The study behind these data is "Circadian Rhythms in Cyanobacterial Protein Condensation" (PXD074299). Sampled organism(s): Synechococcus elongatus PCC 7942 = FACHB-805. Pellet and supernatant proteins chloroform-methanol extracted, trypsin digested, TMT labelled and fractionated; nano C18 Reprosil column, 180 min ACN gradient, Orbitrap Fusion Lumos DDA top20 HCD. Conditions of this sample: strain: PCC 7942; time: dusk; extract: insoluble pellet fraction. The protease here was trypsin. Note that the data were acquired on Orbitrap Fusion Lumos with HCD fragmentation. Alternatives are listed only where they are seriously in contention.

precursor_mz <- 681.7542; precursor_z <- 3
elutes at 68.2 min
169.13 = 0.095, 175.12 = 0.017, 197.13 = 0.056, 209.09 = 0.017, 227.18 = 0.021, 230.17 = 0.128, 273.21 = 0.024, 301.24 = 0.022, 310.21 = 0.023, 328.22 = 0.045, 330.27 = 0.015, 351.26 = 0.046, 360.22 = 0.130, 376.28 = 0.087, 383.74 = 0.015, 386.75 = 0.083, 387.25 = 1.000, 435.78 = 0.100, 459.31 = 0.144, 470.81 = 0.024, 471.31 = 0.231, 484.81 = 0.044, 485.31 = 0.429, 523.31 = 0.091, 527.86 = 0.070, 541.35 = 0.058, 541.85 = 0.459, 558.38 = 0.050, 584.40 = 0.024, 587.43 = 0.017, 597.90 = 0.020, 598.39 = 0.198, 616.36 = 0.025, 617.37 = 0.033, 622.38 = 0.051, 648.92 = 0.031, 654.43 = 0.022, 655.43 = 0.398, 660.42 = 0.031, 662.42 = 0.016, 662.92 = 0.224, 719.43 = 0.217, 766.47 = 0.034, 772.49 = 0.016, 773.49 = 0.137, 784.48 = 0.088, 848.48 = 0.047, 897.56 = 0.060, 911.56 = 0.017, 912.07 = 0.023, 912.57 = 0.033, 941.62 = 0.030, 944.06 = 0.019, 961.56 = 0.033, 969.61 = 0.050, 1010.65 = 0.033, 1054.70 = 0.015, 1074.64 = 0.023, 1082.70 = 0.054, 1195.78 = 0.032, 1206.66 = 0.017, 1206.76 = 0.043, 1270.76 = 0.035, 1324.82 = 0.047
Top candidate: [TMT6plex]-K[TMT6plex]ADPVLLEPVM[Oxidation]K[TMT6plex]
How sure: almost certain
Modifications: a TMT 6/10/11-plex tag on the N-terminus, a TMT 6/10/11-plex tag on K1, oxidation on M11 and a TMT 6/10/11-plex tag on K12; Chemical formula: C85[13C]12H166N17[15N]3O24S; Calculated mass: 2042.2418 Da; Intensity explained: 83%; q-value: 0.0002; Source protein: Elongation factor G (fusA, Q31PV4); Protein's organism: Synechococcus elongatus
Fragment ions: y1 +K[TMT6plex] at 376.28 | y2 +M[Oxidation] at 523.31 | y3 +V at 622.38 | y4 +P at 719.43 | y4^2+ at 360.22 | y5 +E at 848.48 | y6 +L at 961.56 | y7 +L at 1074.64 | y9 +PV at 1270.76 | b1 +[TMT6plex]-K[TMT6plex] at 587.43 | b3 +AD at 773.49 | b3^2+ at 387.25 | b4^2+ +P at 435.78 | b5 +V at 969.61 | b5^2+ at 485.31 | b6 +L at 1082.70 | b6^2+ at 541.85 | b7 +L at 1195.78 | b7^2+ at 598.39 | b8 +E at 1324.82 | b8^2+ at 662.92 | y2-64 at 459.31 | y3-64 at 558.38 | y4-64 at 655.43 | y4-64^2+ at 328.22 | y5-64 at 784.48 | y6-64 at 897.56 | y7-64 at 1010.65 | y9-64 at 1206.76 | a5 at 941.62 | a6 at 1054.70 | precursor-64^3+ at 660.42 | int PV-28 at 169.13 | int PV at 197.13 | int LL at 227.18 | int PVL at 310.21 | intact tag at 230.17